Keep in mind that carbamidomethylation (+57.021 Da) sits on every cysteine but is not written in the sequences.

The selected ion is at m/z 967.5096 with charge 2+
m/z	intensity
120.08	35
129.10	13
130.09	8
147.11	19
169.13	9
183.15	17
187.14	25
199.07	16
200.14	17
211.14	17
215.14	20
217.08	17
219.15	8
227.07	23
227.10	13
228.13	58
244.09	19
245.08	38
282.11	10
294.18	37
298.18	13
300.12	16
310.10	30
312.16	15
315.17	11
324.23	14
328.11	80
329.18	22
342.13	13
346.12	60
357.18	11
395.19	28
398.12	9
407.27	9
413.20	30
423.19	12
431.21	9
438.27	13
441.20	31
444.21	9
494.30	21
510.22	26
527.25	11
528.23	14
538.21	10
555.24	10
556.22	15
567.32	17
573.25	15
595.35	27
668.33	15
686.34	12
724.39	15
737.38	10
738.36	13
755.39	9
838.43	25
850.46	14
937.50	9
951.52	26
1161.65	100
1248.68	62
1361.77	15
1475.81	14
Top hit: EDTLNLSPILNETSIFK (confidence 99%)
Mods: none; Calculated mass: 1933.0044 Da; Explained intensity: 76%; Residues the ladder does not order: E1-D2, P8-I9
Peak assignments:
| m/z | ion |
|---|---|
| 1161.65 | y(10) |
| 328.11 | b(3)-H2O |
| 1248.68 | y(11) |
| 346.12 | b(3) |
| 228.13 | internal LN |
| 245.08 | b(2) |
| 294.18 | y(2) |
| 120.08 | F immonium |
| 441.20 | b(4)-H2O |
| 595.35 | y(5) |
| 951.52 | y(8) |
| 838.43 | y(7) |
| 187.14 | internal TL-CO |
| 227.07 | b(2)-H2O |
| 329.18 | internal TLN |
| 494.30 | y(4) |
| 215.14 | internal TL |
| 244.09 | internal NE |
| 147.11 | y(1) |
| 211.14 | internal PI |
| 183.15 | internal PI-CO |
| 200.14 | internal LN-CO |
| 217.08 | a(2) |
| 567.32 | internal PILNE |
| 556.22 | b(5)-NH3 |
| 668.33 | b(6)-H2O |
| 573.25 | b(5) |
| 724.39 | y(6) |
| 1361.77 | y(12) |
| 1475.81 | y(13) |
| 324.23 | internal PIL |
| 129.10 | y(1)-H2O |
| 298.18 | internal LSP |
| 438.27 | internal PILN |
| 686.34 | b(6) |
| 315.17 | internal NLS |
| 357.18 | internal LNE |
| 555.24 | b(5)-H2O |
| 444.21 | internal DTLN |
| 407.27 | y(3) |
| 431.21 | internal ETSI |
| 130.09 | y(1)-NH3 |

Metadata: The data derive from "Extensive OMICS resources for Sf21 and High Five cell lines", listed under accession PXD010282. The study covers Spodoptera frugiperda and Trichoplusia ni. The peptides come from proteins digested with trypsin. The software merged each recognised isotope cluster into one peak at charge 1.